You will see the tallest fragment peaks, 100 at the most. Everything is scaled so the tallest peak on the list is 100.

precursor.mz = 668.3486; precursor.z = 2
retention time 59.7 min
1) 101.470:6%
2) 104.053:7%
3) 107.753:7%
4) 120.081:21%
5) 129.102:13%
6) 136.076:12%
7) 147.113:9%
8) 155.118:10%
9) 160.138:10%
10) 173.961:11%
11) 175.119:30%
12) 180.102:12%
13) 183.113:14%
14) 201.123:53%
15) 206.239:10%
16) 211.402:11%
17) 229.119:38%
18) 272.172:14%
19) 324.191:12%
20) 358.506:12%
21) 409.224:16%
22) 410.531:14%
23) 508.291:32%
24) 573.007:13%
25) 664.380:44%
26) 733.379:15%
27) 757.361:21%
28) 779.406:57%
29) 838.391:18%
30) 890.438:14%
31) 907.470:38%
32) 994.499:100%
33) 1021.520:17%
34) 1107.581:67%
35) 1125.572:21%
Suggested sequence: EVLSQDGVVFSR
Confidence: 99%
Other contenders: none close
PTMs: none
Mass error: -0.3 ppm
Bond coverage: 8 of 11
Neutral mass: 1334.683 Da
Stretches of unproven order: E1-V2, G7-V8, F10-S11
Fragment matches: 120.081 -> imm(F) | 175.119 -> y1 | 201.123 -> a2 | 229.119 -> b2 | 324.191 -> b3-H2O | 409.224 -> y3 | 508.291 -> y4 | 664.380 -> y6 | 779.406 -> y7 | 890.438 -> y8-NH3 | 907.470 -> y8 | 994.499 -> y9 | 1107.581 -> y10

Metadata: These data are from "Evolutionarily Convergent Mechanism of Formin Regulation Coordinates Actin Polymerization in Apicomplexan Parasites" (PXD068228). The analysed material came from Toxoplasma gondii ME49. The enzyme used for digestion was trypsin. Analysis was carried out on Orbitrap Eclipse.